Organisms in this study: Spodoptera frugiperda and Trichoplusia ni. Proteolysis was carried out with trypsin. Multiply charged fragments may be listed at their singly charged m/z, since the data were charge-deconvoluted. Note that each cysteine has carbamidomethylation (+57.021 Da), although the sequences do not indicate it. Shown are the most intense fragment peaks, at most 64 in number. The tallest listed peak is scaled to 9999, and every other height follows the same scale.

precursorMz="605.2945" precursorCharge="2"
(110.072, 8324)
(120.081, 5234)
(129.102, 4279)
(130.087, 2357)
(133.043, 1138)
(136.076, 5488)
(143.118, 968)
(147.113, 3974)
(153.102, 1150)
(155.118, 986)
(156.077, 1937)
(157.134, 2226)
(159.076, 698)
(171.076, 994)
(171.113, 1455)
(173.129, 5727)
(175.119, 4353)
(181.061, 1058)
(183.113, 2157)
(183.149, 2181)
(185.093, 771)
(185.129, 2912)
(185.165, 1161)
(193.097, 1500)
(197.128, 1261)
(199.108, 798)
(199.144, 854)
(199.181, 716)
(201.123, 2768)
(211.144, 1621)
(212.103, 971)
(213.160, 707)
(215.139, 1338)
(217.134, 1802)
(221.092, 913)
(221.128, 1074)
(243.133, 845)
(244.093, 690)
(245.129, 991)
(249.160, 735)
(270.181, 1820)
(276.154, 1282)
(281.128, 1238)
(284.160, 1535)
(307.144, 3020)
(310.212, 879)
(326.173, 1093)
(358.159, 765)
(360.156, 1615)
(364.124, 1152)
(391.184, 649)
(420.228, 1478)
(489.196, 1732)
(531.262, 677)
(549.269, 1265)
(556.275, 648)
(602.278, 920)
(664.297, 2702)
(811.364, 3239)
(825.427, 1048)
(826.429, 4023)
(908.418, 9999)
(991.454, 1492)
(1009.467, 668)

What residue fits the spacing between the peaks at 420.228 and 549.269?
The two peaks differ by 129.041; this matches glutamate (E), residue mass 129.043.

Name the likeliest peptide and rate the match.
LSTPFDELCK 99%

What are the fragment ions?
- 120.081: immonium F
- 129.102: y(1)-18
- 130.087: y(1)-17
- 133.043: immonium C(cam)
- 147.113: y(1)
- 173.129: a(2)
- 183.113: b(2)-18
- 201.123: b(2)
- 284.160: b(3)-18
- 307.144: y(2)
- 358.159: internal-DEL
- 360.156: internal-PFD
- 420.228: y(3)
- 489.196: internal-PFDE
- 531.262: y(4)-18
- 549.269: y(4)
- 602.278: internal-PFDEL
- 664.297: y(5)
- 811.364: y(6)
- 908.418: y(7)
- 991.454: y(8)-18
- 1009.467: y(8)

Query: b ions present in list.
b2.

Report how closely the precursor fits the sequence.
The error is -0.2 ppm relative to the theoretical m/z of 605.2946.